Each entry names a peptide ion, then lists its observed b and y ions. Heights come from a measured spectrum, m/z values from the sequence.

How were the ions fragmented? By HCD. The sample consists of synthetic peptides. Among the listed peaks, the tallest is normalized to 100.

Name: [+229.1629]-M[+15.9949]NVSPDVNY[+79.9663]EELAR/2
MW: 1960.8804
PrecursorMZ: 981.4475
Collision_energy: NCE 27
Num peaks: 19
175.12 79 y1
246.16 30 y2
359.24 44 y3
377.21 53 b1
488.28 33 y4
491.25 30 b2
590.32 100 b3
617.33 6 y5
677.35 98 b4
860.35 6 y6
889.43 62 b6
988.50 20 b7
1073.47 78 y8
1188.49 8 y9
1285.55 60 y10
1372.58 46 y11
1471.65 8 y12
1585.69 14 y13
1603.65 7 b11

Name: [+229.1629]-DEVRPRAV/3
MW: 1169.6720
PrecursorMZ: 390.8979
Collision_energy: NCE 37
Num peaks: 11
118.09 12 y1
221.64 4 y4²⁺
299.69 97 y5²⁺
345.20 83 b1
349.23 58 y6²⁺
365.21 23 b4²⁺
413.75 19 y7²⁺
442.28 79 y4
474.24 100 b2
527.30 5 b7²⁺
573.31 10 b3

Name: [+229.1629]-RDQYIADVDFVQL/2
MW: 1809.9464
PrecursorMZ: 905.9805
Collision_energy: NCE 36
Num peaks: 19
132.10 2 y1
260.16 4 y2
386.27 2 b1
488.77 5 b6²⁺
501.30 6 b2
546.29 54 b7²⁺
595.82 6 b8²⁺
629.36 1 b3
653.34 100 b9²⁺
726.87 16 b10²⁺
776.40 4 b11²⁺
792.42 2 b4
840.43 2 b12²⁺
905.50 3 b5
976.54 2 b6
1091.57 12 b7
1305.66 17 b9
1452.73 4 b10
1551.80 1 b11

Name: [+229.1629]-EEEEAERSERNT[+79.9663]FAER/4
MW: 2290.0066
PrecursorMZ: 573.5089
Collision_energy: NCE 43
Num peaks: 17
175.12 100 y1
304.16 16 y2
359.21 35 b1
375.20 53 y3
488.26 60 b2
492.24 17 b10³⁺
522.27 58 y4
530.25 9 b11³⁺
551.76 8 b7²⁺
595.28 7 b8²⁺
617.30 70 b3
659.80 14 b9²⁺
673.30 5 y10²⁺
737.85 4 b10²⁺
746.34 41 b4
817.38 15 b5
946.42 6 b6

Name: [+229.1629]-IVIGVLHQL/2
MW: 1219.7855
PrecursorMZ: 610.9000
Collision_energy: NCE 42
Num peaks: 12
132.10 4 y1
260.16 5 y2
343.25 34 b1
397.22 11 y3
442.32 40 b2
481.32 3 b7²⁺
510.30 1 y4
545.35 2 b8²⁺
555.41 24 b3
612.43 100 b4
711.50 91 b5
824.58 43 b6

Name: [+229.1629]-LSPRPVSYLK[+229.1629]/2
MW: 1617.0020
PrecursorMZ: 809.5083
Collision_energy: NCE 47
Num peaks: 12
343.25 96 b1
376.28 48 y1
430.29 100 b2
489.36 20 y2
527.34 3 b3
652.42 8 y3
683.44 12 b4
739.46 21 y4
935.58 19 y6
1129.66 3 b8
1188.73 3 y8
1242.74 3 b9

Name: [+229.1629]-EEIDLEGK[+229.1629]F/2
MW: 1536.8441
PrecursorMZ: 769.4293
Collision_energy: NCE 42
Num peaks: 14
359.21 39 b1
488.26 63 b2
523.34 12 y2
580.37 45 y3
601.34 14 b3
686.89 6 b8²⁺
709.41 16 y4
716.37 100 b4
822.49 25 y5
829.45 17 b5
937.52 11 y6
958.49 26 b6
1015.51 7 b7
1050.60 8 y7

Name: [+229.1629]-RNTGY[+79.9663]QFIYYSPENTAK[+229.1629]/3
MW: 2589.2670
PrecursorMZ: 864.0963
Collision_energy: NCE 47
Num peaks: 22
193.64 1 b1²⁺
250.66 2 b2²⁺
301.18 3 b3²⁺
329.70 31 b4²⁺
376.28 57 y1
386.27 16 b1
447.31 43 y2
451.21 64 b5²⁺
500.31 6 b2
515.24 100 b6²⁺
548.36 22 y3
588.77 29 b7²⁺
601.36 3 b3
658.38 9 b4
662.40 21 y4
791.45 10 y5
888.50 12 y6
900.42 3 b12²⁺
901.41 13 b5
975.53 5 y7
1029.47 14 b6
1176.54 7 b7

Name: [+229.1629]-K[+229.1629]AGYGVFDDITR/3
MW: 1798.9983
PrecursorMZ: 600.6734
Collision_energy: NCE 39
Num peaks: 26
175.12 68 y1
276.17 12 y2
294.22 22 b1²⁺
329.74 16 b2²⁺
358.25 33 b3²⁺
389.25 92 y3
439.78 32 b4²⁺
468.29 100 b5²⁺
517.82 66 b6²⁺
587.43 7 b1
591.36 16 b7²⁺
619.30 8 y5
648.87 38 b8²⁺
706.38 93 b9²⁺
715.49 3 b3
762.93 4 b10²⁺
766.37 12 y6
813.45 5 b11²⁺
865.44 3 y7
878.55 4 b4
922.46 9 y8
935.57 6 b5
1034.64 2 b6
1085.53 2 y9
1142.55 5 y10
1213.58 7 y11

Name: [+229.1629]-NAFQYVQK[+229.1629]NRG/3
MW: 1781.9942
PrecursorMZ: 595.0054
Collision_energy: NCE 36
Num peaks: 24
232.14 5 y2
344.21 25 b1
346.18 9 y3
415.25 48 b2
416.25 13 y5²⁺
465.79 7 y6²⁺
547.32 12 y7²⁺
562.32 59 b3
611.35 16 y8²⁺
684.88 22 y9²⁺
690.38 100 b4
703.44 11 y4
719.42 14 b8²⁺
720.40 33 y10²⁺
776.44 10 b9²⁺
831.50 30 y5
853.44 52 b5
930.57 22 y6
952.51 18 b6
1080.57 8 b7
1093.63 23 y7
1221.69 13 y8
1368.76 6 y9
1439.80 4 y10

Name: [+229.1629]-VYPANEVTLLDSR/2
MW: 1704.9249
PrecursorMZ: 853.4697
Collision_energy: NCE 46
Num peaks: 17
175.12 28 y1
262.15 100 y2
329.24 57 b1
377.18 3 y3
490.26 2 y4
492.30 34 b2
589.35 2 b3
603.35 3 y5
660.39 11 b4
704.39 3 y6
774.43 10 b5
803.46 3 y7
903.48 8 b6
932.50 1 y8
1002.55 1 b7
1117.58 1 y10
1214.64 2 y11

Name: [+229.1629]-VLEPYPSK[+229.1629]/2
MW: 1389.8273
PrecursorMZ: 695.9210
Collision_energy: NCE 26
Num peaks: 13
329.24 33 b1
376.28 7 y1
410.74 1 y5²⁺
442.32 23 b2
560.36 29 y3
571.37 100 b3
668.42 1 b4
723.42 4 y4
820.48 97 y5
831.48 15 b5
949.52 17 y6
1015.57 3 b7
1062.60 29 y7

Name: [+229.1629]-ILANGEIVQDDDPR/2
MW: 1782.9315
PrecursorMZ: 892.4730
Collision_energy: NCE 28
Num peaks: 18
175.12 2 y1
272.17 100 y2
343.25 5 b1
387.20 2 y3
456.34 4 b2
502.23 2 y4
527.38 3 b3
641.42 2 b4
827.48 3 b6
940.57 4 b7
1039.63 3 b8
1167.69 1 b9
1257.57 1 y11
1282.72 3 b10
1328.61 1 y12
1397.75 2 b11
1441.69 2 y13
1512.77 22 b12

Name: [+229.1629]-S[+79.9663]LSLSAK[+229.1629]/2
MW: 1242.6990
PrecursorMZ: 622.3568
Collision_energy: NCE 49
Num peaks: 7
376.28 100 y1
397.17 26 b1
447.31 66 y2
534.34 91 y3
647.43 25 y4
734.46 29 y5
847.55 10 y6